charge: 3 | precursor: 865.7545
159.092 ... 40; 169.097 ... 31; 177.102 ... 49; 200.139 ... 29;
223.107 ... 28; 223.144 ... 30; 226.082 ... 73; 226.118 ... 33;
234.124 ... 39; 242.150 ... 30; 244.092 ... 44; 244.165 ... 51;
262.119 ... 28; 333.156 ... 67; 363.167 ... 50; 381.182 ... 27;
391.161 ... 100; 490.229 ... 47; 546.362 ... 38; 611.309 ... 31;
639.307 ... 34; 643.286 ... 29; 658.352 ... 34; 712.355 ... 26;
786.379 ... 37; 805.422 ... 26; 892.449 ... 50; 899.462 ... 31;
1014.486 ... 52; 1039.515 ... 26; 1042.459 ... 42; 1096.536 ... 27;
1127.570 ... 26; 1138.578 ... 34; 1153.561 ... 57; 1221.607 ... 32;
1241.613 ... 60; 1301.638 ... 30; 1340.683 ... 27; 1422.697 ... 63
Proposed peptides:
- [Carbamidomethyl]-FSFGFASSATLPATGGFSFGGATQPK (30%)
Peaks accounted for:
m/z 177.10: a1
m/z 244.17: y2
m/z 262.12: int. GGF
m/z 333.16: int. FGGA
m/z 363.17: int. GFAS
m/z 643.29: b5
m/z 658.35: y7
m/z 805.42: y8
m/z 892.45: y9
m/z 1039.52: y10
m/z 1042.46: b10-H2O
m/z 1096.54: y11
m/z 1153.56: y12
m/z 1422.70: y15

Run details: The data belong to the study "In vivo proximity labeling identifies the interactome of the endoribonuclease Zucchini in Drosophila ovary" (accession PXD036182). Taxon: Drosophila melanogaster. The digesting enzyme was trypsin. Instrument: Orbitrap Eclipse; fragmentation: HCD.